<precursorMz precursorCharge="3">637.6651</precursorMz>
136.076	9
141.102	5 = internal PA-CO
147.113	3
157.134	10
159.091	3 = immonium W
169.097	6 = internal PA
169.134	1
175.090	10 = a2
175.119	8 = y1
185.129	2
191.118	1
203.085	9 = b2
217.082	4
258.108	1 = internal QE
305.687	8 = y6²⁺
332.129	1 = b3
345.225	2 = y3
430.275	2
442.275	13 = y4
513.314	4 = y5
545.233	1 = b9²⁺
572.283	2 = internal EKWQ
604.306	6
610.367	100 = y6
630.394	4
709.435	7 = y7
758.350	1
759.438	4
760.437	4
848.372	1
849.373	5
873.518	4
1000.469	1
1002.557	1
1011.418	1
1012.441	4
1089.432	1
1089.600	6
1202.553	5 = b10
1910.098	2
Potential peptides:
- MAEGEKWQELVPAPVAR - near certain, 99%
Molecular formula: C85H135N23O25S
Precursor mass error: +0.8 ppm
Explained intensity: 70%
Bond coverage: 9 of 16
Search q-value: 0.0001
Protein match: Nicotinamide-nucleotide adenylyltransferase (NVIE_013200, A0A060HJV3)

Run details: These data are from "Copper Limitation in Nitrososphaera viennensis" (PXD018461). Organism: Nitrososphaera viennensis EN76. Sample conditions: strain: EN76; material: cells; treatment: copper limitation (TETA chelator); time: 13 days; extract: TRIzol protein extract. Proteolysis was carried out with trypsin. Analysis was carried out on Q Exactive Plus. Fragment m/z values are singly charged equivalents where a charge could be assigned, and as recorded otherwise.